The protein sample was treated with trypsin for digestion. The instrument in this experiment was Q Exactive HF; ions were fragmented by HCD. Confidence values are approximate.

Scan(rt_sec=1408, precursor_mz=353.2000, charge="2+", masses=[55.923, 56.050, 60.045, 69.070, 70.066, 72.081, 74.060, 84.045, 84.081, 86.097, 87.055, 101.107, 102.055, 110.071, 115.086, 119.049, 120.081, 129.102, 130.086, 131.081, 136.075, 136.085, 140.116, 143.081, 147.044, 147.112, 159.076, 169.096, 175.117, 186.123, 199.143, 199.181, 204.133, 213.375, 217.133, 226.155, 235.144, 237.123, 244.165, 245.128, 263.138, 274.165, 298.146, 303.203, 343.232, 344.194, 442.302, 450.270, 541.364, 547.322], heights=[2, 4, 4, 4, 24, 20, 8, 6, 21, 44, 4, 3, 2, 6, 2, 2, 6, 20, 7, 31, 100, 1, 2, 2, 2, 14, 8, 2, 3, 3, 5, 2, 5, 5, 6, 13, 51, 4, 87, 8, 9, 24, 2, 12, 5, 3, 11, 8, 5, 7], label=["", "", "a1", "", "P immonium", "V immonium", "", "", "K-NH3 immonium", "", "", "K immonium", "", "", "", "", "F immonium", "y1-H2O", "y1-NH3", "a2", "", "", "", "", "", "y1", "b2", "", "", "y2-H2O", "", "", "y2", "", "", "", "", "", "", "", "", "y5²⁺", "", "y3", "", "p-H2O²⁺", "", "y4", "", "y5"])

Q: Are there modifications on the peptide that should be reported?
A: No reportable modification.

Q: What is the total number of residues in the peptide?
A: Residues: 7.

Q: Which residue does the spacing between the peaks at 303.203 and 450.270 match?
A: The difference is 147.067, which corresponds to phenylalanine (F), residue mass 147.068.

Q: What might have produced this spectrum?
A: SAPFVGK
Reliability: 99%

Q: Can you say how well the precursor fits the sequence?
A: The theoretical value, m/z 353.2001, yields a relative error of -0.4 ppm.

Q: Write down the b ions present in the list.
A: b2.

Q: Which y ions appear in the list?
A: y1, y2, y3, y4 and y5.

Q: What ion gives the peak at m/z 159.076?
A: The ion b2 accounts for m/z 159.076: the first 2 residues (SA), charge 1+.